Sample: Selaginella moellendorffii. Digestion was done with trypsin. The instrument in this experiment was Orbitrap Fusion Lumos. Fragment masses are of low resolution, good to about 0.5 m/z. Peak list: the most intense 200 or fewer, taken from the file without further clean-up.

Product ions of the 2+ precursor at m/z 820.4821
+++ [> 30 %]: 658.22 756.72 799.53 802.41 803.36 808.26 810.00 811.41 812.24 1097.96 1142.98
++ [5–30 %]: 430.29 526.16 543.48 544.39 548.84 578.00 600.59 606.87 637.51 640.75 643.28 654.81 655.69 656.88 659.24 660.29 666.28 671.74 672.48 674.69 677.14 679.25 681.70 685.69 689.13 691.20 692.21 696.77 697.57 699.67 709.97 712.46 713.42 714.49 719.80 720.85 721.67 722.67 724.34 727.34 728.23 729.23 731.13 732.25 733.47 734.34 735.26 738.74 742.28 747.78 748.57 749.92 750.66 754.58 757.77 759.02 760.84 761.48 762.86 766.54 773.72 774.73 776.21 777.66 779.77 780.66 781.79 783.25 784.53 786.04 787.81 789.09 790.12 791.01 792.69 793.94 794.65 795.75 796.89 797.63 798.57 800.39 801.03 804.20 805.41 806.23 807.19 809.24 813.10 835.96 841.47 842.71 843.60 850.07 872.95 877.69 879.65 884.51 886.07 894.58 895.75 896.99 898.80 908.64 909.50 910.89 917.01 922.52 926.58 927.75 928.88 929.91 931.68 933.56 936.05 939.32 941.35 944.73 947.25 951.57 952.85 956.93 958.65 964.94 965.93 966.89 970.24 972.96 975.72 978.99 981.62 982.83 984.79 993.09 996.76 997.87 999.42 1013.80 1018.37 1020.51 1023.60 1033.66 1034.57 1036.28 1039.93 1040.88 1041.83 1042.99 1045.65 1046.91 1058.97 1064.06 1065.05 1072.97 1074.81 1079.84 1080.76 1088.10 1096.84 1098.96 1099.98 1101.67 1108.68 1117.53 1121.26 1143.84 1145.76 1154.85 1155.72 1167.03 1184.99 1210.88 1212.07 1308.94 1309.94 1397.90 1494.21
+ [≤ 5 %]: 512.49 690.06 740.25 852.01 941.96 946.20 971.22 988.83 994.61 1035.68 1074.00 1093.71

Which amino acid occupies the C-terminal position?
K, lysine.

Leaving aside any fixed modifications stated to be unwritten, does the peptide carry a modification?
None.

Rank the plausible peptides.
KATELGLEVRPWIK [0.99]

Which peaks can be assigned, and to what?
543.48 -> y4+ or b5+, 600.59 -> b6+, 699.67 -> y5+, 756.72 -> y13++, 780.66 -> y6-H2O+, 798.57 -> y6+, 811.41 -> parent-H2O++, 927.75 -> y7+, 1040.88 -> y8+, 1041.83 -> y8+ isotope, 1097.96 -> y9+, 1098.96 -> y9+ isotope, 1210.88 -> y10+

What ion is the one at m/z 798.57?
Identity of m/z 798.57: y6+ - the last 6 residues (VRPWIK), charge 1+.

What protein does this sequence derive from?
Aconitate hydratase (SELMODRAFT_444572, D8SB74), residues 509 to 522; number of other genes with the same peptide: 1.

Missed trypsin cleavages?
Yes, 1: after K1.